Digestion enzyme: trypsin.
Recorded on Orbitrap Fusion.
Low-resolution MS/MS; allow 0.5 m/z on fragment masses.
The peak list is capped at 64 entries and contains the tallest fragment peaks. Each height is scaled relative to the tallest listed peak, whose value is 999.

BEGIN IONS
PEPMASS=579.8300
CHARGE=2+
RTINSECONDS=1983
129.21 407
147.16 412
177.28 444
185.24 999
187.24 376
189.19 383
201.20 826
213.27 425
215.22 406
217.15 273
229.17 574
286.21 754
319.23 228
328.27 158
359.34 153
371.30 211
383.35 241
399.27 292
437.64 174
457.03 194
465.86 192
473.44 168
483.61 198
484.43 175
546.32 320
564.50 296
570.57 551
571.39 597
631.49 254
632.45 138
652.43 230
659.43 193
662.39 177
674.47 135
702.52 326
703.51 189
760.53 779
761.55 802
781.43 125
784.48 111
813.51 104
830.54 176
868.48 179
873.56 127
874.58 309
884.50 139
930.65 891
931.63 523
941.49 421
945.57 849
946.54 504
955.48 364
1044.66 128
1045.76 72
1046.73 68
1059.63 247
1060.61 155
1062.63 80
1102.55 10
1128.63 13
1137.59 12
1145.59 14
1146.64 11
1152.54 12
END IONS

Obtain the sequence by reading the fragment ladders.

The uncharged mass of the precursor at m/z 579.8300 (2+) is 1157.645 Da.

The y ladder begins at 19.018 (water plus a proton) and is read from the C-terminus:
y1 147.16: +128.14 = K/Q
y3 383.35: +236.19 = tentatively H + V, order unknown
y4 546.32: +162.97 = Y
y5 659.43: +113.11 = L/I
y6 760.53: +101.10 = T
y7 873.56: +113.03 = L/I
y8 930.65: +57.09 = G
y9 1059.63: +128.98 = E
Between the last y ion and the whole peptide (MH+): 99.02 = V

Reading from the N-terminal end, the b series starts at a proton (1.007):
b2 229.17: +228.16 = tentatively D + L/I, or E + V, or M + P, or N + N, order unknown
b3 286.21: +57.04 = G
b4 399.27: +113.06 = L/I

What the steps support is VEGLTLY[236.19 Da](K/Q); they leave the rest open. Read L as L or I.

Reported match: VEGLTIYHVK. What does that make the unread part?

Gap 236.19 -> HV (236.127)
Its calculated mass is 1157.644 Da, and the precursor gives 1157.645.

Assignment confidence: 0.99
Identified fragments: 129.21 -> y1-H2O | 147.16 -> y1 | 201.20 -> a2 | 229.17 -> b2 | 286.21 -> b3 | 371.30 -> a4 | 383.35 -> y3 | 399.27 -> b4 | 437.64 -> y7(2+) | 465.86 -> y8(2+) | 546.32 -> y4 | 570.57 -> parent-H2O(2+) | 659.43 -> y5 | 760.53 -> y6 | 873.56 -> y7 | 930.65 -> y8 | 931.63 -> y8 iso1 | 1059.63 -> y9 | 1060.61 -> y9 iso1